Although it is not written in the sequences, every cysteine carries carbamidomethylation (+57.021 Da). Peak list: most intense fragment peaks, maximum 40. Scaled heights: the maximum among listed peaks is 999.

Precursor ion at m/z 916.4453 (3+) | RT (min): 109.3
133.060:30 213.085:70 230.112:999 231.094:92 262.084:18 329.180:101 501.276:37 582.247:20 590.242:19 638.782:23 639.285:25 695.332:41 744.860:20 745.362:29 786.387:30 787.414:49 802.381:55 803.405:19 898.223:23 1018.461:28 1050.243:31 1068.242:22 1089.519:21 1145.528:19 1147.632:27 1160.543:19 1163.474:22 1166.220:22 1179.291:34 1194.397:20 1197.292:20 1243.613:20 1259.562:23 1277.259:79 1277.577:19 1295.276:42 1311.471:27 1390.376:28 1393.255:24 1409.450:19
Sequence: NM[+15.9949]VTGAAQMDGAIIVVAATDGPM[+15.9949]PQTR
Posterior probability: 85%
Other possibilities: NMVTGAAQM[+15.9949]DGAIIVVAATDGPM[+15.9949]PQTR (5%)
Too few site-determining ions to place the modification firmly.
PTMs: oxidation on M2 and oxidation on M23 | Calculated mass: 2746.3088 Da | Precursor mass error: +1.9 ppm | Residues whose order the peaks leave open: N1-M2, V3-A12, I13-V16, T19-D20, P22-M23, P24-R27
What each peak is for the first candidate:
262.084,b2
501.276,y4
745.362,y6
802.381,y7
1018.461,y9
1160.543,y11
1163.474,b12
1243.613,y25++

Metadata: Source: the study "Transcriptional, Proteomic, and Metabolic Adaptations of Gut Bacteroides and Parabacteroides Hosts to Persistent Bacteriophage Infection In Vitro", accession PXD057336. For digestion, trypsin was used. Instrument = Orbitrap Exploris 480; fragmentation = HCD.